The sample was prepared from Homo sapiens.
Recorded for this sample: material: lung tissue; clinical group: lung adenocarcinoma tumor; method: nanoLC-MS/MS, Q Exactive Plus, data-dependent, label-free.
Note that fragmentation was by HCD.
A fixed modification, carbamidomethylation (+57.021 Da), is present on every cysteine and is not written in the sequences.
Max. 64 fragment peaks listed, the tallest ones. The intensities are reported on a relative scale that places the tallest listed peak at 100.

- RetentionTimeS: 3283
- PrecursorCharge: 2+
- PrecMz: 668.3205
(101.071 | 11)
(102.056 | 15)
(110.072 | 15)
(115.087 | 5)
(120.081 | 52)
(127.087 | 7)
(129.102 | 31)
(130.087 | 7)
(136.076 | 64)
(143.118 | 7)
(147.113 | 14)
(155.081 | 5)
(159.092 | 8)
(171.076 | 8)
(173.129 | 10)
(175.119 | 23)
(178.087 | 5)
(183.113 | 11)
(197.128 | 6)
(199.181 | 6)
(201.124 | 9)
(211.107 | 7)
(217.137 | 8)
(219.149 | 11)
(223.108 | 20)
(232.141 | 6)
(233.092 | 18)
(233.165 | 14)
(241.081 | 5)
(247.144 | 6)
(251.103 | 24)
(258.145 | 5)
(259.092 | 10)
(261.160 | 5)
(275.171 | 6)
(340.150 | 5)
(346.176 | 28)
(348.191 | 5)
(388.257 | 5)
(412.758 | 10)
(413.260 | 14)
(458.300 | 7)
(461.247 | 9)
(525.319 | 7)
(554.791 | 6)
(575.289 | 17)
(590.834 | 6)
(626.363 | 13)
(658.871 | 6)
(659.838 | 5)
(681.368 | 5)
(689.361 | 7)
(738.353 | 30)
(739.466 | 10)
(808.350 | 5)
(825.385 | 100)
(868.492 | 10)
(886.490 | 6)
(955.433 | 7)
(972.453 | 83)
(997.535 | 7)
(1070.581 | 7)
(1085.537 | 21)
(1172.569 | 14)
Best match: YSLFSYNTQGR
Match confidence: 99%
Modifications: none
Theoretical neutral mass: 1334.6255 Da
From protein: Serum amyloid P-component (APCS, P02743)
Protein positions: 66-76
Species: Homo sapiens
Residues the ladder does not order: T8-Q9
Explained peaks: immonium Q at 101.071, immonium F at 120.081, immonium Y at 136.076, internal SL-CO at 173.129, y1 at 175.119, internal SL-H2O at 183.113, internal SL at 201.124, a2 at 223.108, y2 at 232.141, b2-H2O at 233.092, internal LF-CO at 233.165, b2 at 251.103, internal LF at 261.160, b3-H2O at 346.176, internal SLF at 348.191, y4 at 461.247, y5 at 575.289, y6 at 738.353, y7 at 825.385, y8-NH3 at 955.433, y8 at 972.453, y9 at 1085.537, y10 at 1172.569